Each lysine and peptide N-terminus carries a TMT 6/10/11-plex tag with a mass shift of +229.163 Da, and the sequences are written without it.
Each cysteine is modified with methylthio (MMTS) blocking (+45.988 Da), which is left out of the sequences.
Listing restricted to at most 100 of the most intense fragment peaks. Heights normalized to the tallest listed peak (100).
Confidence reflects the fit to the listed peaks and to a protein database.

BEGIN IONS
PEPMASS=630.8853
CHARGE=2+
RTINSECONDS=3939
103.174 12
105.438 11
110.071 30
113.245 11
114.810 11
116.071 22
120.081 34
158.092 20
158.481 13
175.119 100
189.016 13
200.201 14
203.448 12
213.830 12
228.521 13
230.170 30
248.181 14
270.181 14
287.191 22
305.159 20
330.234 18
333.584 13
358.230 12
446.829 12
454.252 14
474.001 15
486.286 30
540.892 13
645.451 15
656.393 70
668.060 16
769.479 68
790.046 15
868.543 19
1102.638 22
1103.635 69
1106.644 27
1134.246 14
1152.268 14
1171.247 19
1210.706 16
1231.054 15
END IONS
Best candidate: GAQLGLVAFR (0.99)
Formula: C55[13C]4H98N15[15N]O14 | Theoretical neutral mass: 1259.7553 Da | Bonds covered: 7 of 9 | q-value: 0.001 | Organism: Oryctolagus cuniculus | Measured neutral mass: 1259.756 Da | Order not fixed by the main ion series: L4-G5, A8-F9
Peak labels: 175.12 -> y1; 656.39 -> b5; 769.48 -> b6; 120.08 -> imm(F); 230.17 -> whole tag; 486.29 -> b3; 287.19 -> b1; 305.16 -> y2-NH3; 158.09 -> y1-NH3; 868.54 -> b7; 330.23 -> a2; 270.18 -> GLV internal; 358.23 -> b2

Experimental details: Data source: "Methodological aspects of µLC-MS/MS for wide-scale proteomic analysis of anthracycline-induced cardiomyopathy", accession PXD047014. The specimen is from Oryctolagus cuniculus. Cleavage enzyme: trypsin. The instrument in this experiment was Q Exactive; ions were fragmented by HCD.